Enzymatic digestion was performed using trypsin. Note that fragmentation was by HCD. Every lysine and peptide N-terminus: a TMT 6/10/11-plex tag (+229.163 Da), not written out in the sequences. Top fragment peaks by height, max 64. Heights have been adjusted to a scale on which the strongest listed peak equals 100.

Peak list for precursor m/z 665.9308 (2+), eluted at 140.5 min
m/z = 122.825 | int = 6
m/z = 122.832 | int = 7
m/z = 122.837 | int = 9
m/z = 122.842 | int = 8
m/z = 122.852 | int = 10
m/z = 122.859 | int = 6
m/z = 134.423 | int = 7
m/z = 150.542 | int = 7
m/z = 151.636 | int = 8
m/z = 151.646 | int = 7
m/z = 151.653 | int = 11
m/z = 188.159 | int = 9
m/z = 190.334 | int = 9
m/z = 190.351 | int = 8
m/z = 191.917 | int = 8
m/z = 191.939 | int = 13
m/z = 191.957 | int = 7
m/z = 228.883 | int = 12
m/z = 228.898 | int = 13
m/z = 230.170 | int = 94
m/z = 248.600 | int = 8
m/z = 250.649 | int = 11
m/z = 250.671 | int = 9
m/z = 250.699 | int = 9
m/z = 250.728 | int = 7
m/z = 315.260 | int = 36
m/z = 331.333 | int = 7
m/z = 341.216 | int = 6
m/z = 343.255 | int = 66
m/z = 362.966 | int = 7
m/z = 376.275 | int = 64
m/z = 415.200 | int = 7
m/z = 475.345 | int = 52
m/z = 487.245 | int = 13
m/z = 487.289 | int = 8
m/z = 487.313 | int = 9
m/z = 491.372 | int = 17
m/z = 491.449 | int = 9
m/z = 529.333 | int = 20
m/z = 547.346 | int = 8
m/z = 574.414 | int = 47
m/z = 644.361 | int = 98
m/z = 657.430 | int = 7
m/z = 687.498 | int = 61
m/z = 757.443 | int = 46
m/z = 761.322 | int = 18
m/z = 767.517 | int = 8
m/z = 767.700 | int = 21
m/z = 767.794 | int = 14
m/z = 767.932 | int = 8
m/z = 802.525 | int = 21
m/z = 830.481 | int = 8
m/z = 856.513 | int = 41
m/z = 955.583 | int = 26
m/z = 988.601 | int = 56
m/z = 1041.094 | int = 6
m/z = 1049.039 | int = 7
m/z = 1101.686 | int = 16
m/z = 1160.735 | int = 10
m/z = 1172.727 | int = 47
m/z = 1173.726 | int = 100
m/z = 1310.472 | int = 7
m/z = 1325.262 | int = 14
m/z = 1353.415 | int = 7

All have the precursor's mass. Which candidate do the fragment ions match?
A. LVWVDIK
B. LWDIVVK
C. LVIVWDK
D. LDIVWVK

LWDIVVK, candidate B.

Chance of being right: 0.99
Fragment assignments:
b3: 644.361
cleaved tag: 230.170
b1: 343.255
y1: 376.275
y4: 687.498
y6: 988.601
y2: 475.345
y3: 574.414
b4: 757.443
b5: 856.513
a1: 315.260
b6: 955.583
y5: 802.525
b2: 529.333
int WDI: 415.200